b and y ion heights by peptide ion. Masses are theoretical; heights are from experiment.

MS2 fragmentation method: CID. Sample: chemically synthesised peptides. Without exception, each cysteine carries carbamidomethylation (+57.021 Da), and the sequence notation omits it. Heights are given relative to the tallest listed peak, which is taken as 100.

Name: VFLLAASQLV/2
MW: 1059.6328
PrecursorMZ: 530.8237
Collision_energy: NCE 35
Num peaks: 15
231.170 1 y2
247.144 1 b2
359.229 2 y3
360.228 3 b3
446.261 81 y4
517.298 10 y5
544.349 8 b5
588.335 6 y6
615.386 100 b6
701.419 3 y7
702.419 3 b7
814.503 1 y8
830.477 3 b8
943.561 8 b9
961.572 1 y9

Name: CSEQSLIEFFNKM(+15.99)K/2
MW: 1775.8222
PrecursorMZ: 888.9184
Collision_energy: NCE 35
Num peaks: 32
248.070 1 b2
294.148 11 y2
377.113 14 b3
422.243 11 y3
480.236 1 y7^2+
505.171 20 b4
536.286 21 y4
592.203 7 b5
593.320 4 y9^2+
636.836 2 y10^2+
683.354 31 y5
700.866 23 y11^2+
705.287 19 b6
742.348 4 b12^2+
765.387 25 y12^2+
808.903 12 y13^2+
815.866 9 b13^2+
818.371 21 b7
830.423 72 y6
947.414 19 b8
959.466 100 y7
1072.550 74 y8
1094.482 14 b9
1185.634 29 y9
1241.551 10 b10
1272.666 41 y10
1355.594 6 b11
1400.724 10 y11
1483.689 7 b12
1529.767 2 y12
1616.799 1 y13
1630.724 4 b13

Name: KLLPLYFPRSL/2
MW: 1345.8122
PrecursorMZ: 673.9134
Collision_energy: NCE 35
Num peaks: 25
219.134 1 y2
242.186 1 b2
283.207 1 b5^2+
310.182 1 y5^2+
355.270 15 b3
375.235 1 y3
391.713 1 y6^2+
438.273 1 b7^2+
448.255 1 y7^2+
452.323 1 b4
472.288 7 y4
496.782 10 y8^2+
553.324 14 y9^2+
565.407 5 b5
608.366 1 b10^2+
619.356 10 y5
728.471 4 b6
782.420 12 y6
875.539 4 b7
895.504 4 y7
972.592 1 b8
992.556 100 y8
1105.641 14 y9
1128.693 1 b9
1218.724 8 y10

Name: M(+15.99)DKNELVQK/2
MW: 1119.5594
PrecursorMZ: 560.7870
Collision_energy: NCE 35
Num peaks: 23
244.166 4 y4^2+
253.107 1 b4^2+
263.070 13 b2
275.171 33 y2
317.629 1 b5^2+
365.708 4 y6^2+
374.171 43 b6^2+
374.240 43 y3
391.165 9 b3
423.705 8 b7^2+
429.756 71 y7^2+
487.269 67 y8^2+
487.324 67 y4
487.734 67 b8^2+
505.208 10 b4
616.366 27 y5
634.250 35 b5
730.409 100 y6
747.334 52 b6
846.403 100 b7
858.504 35 y7
973.531 13 y8
974.461 56 b8

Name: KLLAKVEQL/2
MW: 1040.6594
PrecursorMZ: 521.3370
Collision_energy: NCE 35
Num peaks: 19
242.186 26 b2
260.160 9 y2
327.239 2 b6^2+
355.270 15 b3
389.203 5 y3
391.760 3 b7^2+
400.747 4 y7^2+
426.307 24 b4
455.790 30 b8^2+
457.289 1 y8^2+
488.271 6 y4
554.402 12 b5
616.366 15 y5
653.471 12 b6
687.404 35 y6
782.513 29 b7
800.488 100 y7
910.572 2 b8
913.572 82 y8